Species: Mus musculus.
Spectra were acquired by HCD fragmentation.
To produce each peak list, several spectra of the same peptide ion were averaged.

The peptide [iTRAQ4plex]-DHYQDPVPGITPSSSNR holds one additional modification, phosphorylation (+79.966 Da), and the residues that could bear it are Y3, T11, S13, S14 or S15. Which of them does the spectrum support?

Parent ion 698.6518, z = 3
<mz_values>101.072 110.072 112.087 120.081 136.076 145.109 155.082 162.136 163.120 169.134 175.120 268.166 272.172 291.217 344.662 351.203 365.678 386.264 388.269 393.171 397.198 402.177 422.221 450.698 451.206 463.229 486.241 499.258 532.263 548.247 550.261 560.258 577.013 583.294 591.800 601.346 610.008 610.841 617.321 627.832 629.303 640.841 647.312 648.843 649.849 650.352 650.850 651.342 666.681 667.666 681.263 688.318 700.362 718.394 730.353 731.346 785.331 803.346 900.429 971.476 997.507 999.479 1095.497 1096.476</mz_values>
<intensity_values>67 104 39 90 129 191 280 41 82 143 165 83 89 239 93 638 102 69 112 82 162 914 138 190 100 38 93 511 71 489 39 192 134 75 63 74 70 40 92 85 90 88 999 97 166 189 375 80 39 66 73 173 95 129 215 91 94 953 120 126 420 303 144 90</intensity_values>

Site assignment: T11 ([iTRAQ4plex]-DHYQDPVPGIT[Phospho]PSSSNR). It is T11, and not S13, that fits y(5) at 550.261 and y(6) at 647.312. When tested against y(4) at 463.229, y(5) at 550.261 and y(6) at 647.312, the placement at T11 holds and the placement at S14 does not. y(4) at 463.229, y(5) at 550.261 and y(6) at 647.312 can be matched with the modification on T11, but not with it on S15.

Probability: 0.99
Peak assignments:
647.31 → y(6)
803.35 → b(5)
402.18 → b(5)^2
351.20 → internal PVPG
499.26 → y(10)-H3PO4^2
548.25 → y(10)^2
997.51 → y(10)-H3PO4
999.48 → b(7)
155.08 → internal PG
730.35 → y(7)-H3PO4
560.26 → b(3)
145.11 → cleaved tag
450.70 → b(6)^2
688.32 → b(4)
175.12 → y(1)
397.20 → b(2)
1095.50 → y(10)
422.22 → y(8)-H3PO4^2
136.08 → Imm-Y
971.48 → a(7)
110.07 → Imm-H
365.68 → y(7)-H3PO4^2
451.21 → b(6)^2 iso1
785.33 → b(5)-H2O
344.66 → b(4)^2
731.35 → y(7)-H3PO4 iso1
629.30 → y(6)-H2O
268.17 → internal PGI
393.17 → b(5)-H2O^2
532.26 → a(3)
101.07 → Imm-Q
550.26 → y(5)
112.09 → Imm-R-NH3
463.23 → y(4)